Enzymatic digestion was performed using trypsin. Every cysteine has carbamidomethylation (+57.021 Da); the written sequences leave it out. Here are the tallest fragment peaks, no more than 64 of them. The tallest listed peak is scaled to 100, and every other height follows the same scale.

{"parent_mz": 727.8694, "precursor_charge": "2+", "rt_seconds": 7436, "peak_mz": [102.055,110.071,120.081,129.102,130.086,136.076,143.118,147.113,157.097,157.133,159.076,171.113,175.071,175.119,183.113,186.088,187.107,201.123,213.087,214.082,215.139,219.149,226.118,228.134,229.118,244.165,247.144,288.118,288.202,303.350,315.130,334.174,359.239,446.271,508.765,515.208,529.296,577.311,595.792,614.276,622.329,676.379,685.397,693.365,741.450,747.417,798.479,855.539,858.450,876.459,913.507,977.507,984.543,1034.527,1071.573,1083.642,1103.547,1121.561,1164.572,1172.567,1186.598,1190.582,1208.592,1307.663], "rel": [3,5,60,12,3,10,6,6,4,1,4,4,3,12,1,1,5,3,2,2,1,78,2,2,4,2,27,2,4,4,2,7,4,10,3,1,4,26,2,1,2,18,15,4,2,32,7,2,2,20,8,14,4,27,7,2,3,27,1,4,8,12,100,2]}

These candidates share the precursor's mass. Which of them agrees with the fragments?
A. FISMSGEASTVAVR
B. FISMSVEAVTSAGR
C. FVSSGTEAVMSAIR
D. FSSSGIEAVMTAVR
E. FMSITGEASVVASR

Best fit: C

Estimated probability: 99%
Explained peaks: E immonium = 102.055, F immonium = 120.081, internal AV-CO = 143.118, internal GT = 159.076, internal AV = 171.113, internal SS = 175.071, y1 = 175.119, internal VS = 187.107, a2 = 219.149, b2 = 247.144, internal GTE = 288.118, y2 = 288.202, b3 = 334.174, y3 = 359.239, y4 = 446.271, y10-H2O²⁺ = 508.765, y5 = 577.311, y12-H2O²⁺ = 595.792, y6 = 676.379, y7 = 747.417, y8-H2O = 858.450, y8 = 876.459, y9 = 977.507, y10 = 1034.527, y11-H2O = 1103.547, y11 = 1121.561, y12-H2O = 1190.582, y12 = 1208.592, y13 = 1307.663